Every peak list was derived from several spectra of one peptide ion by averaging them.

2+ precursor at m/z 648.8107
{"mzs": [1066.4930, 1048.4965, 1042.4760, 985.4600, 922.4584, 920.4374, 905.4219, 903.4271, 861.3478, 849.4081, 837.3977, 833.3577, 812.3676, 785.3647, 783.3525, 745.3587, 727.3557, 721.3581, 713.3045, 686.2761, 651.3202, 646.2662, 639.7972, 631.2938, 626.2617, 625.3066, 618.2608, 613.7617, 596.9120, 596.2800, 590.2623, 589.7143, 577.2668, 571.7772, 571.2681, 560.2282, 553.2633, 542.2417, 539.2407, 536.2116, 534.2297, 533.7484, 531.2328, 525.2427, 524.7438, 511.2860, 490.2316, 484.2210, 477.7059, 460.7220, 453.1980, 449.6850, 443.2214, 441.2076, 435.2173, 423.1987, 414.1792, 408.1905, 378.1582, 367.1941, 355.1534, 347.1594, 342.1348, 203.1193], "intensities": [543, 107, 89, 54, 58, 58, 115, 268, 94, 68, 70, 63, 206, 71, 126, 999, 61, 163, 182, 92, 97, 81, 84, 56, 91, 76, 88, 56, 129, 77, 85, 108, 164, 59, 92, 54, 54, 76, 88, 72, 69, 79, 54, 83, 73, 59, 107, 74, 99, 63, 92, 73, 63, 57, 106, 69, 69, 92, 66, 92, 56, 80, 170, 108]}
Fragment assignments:
* 745.3587 = y7
* 1066.4930 = y10
* 903.4271 = y9
* 203.1193 = a2
* 1048.4965 = y10-H2O
* 590.2623 = y11-H2O^2+
* 639.7972 = p-H2O^2+
* 525.2427 = y10-NH3^2+
* 533.7484 = y10^2+
* 542.2417 = int. PVDTE
* 524.7438 = y10-H2O^2+
* 534.2297 = b5-H2O
* 443.2214 = y9-H2O^2+
* 727.3557 = y7-H2O
* 631.2938 = b6-H2O
* 531.2328 = y5-H2O
Peptide: VMYGTPVDTEGK
Estimated probability: 0.90
Modifications: none; Monoisotopic mass: 1295.6068 Da; Matched intensity: 39%; Backbone bonds with an ion: 3 of 11; Residues the ladder does not order: V1-M2, G4-T5, P6-K12

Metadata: The sample was obtained from Zea mays. Precursor fragmentation: CID.